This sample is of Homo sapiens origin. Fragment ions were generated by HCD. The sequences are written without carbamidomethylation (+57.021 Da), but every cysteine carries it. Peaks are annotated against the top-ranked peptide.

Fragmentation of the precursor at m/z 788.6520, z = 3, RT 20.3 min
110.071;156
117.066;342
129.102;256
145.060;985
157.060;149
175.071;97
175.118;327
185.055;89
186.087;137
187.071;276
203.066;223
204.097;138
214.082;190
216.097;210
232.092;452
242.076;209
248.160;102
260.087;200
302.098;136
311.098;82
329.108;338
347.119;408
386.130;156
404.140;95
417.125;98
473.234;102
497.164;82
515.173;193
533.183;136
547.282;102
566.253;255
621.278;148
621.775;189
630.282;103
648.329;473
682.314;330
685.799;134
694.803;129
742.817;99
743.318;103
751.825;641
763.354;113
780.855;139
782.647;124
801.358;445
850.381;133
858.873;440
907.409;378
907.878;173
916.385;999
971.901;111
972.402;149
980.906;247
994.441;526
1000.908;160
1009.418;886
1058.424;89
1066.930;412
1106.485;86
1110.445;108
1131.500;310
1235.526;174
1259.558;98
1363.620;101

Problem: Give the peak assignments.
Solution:
m/z 175.12: y1
m/z 547.28: y5
m/z 648.33: y6
m/z 763.35: y7
m/z 850.38: y8
m/z 907.41: y9
m/z 994.44: y10
m/z 1131.50: y11
m/z 566.25: y11(2+)
m/z 1259.56: y12
m/z 630.28: y12(2+)
m/z 694.80: y13(2+)
m/z 751.83: y14(2+)
m/z 801.36: y15(2+)
m/z 858.87: y16(2+)
m/z 916.39: y17(2+)
m/z 980.91: y18(2+)
m/z 1009.42: y19(2+)
m/z 1066.93: y20(2+)
m/z 1110.45: y21(2+)
m/z 145.06: b2
m/z 232.09: b3
m/z 347.12: b4
m/z 404.14: b5
m/z 533.18: b6
m/z 473.23: y4-17
m/z 621.28: y12-18(2+)
m/z 621.78: y12-17(2+)
m/z 685.80: y13-18(2+)
m/z 742.82: y14-18(2+)
m/z 743.32: y14-17(2+)
m/z 907.88: y17-17(2+)
m/z 971.90: y18-18(2+)
m/z 972.40: y18-17(2+)
m/z 1000.91: y19-17(2+)
m/z 1058.42: y20-17(2+)
m/z 214.08: b3-18
m/z 329.11: b4-18
m/z 386.13: b5-18
m/z 515.17: b6-18
m/z 117.07: a2
m/z 204.10: a3
m/z 782.65: p-18(3+)
m/z 175.07: SD-28 internal
m/z 185.06: SD-18 internal
m/z 187.07: GE internal
m/z 203.07: SD internal
m/z 242.08: GSD-18 internal
m/z 260.09: GSD internal
m/z 302.10: DGE internal
m/z 417.13: DGED internal
m/z 110.07: Imm-H

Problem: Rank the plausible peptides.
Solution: SGSDGEDDVNEQHSGSDTGSVER, 0.99

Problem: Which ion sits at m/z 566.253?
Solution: Peak at m/z 566.253, assigned y11(2+): the last 11 residues (HSGSDTGSVER), charge 2+.